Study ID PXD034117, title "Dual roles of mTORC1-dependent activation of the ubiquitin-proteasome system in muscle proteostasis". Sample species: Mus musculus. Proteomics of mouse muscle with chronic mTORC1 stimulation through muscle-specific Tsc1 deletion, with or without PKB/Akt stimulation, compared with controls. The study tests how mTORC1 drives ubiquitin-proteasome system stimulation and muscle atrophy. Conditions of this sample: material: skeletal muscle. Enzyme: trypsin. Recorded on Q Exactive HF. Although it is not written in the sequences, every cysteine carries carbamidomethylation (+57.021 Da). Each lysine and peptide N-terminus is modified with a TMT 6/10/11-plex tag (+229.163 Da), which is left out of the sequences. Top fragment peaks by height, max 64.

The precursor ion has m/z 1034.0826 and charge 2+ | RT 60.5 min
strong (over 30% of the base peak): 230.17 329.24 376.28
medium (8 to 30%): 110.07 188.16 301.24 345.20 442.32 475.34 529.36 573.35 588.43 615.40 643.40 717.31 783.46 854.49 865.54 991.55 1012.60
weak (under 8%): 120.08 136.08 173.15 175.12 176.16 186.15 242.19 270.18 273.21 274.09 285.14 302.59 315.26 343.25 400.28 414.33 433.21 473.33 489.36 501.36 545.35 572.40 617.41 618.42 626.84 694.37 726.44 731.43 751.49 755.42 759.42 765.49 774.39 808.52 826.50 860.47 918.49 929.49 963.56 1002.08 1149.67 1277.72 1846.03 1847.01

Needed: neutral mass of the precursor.
It is 2066.151 Da, since (m/z − 1.00728) × 2 gives that value.

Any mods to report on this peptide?
Yes, this peptide has oxidation on M5.

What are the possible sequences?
{"VLSNM[Oxidation]GAHFGGYLVK": 0.99}

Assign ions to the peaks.
110.07,immonium H
120.08,immonium F
136.08,immonium Y
230.17,tag ion
285.14,int(HF)
301.24,a1
329.24,b1
376.28,y1
414.33,a2
442.32,b2
475.34,y2
501.36,a3
529.36,b3
588.43,y3
615.40,a4
643.40,b4
726.44,b5-CH4SO
751.49,y4
783.46,b6-CH4SO
808.52,y5
854.49,b7-CH4SO
865.54,y6
918.49,b7
991.55,b8-CH4SO
1002.08,prec-CH4SO²⁺
1012.60,y7
1149.67,y8
1277.72,y10

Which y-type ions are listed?
y1, y2, y3, y4, y5, y6, y7, y8 and y10.

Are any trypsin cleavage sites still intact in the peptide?
There are none.

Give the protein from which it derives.
Troponin T, slow skeletal muscle (Tnnt1, O88346), residues 153 to 167.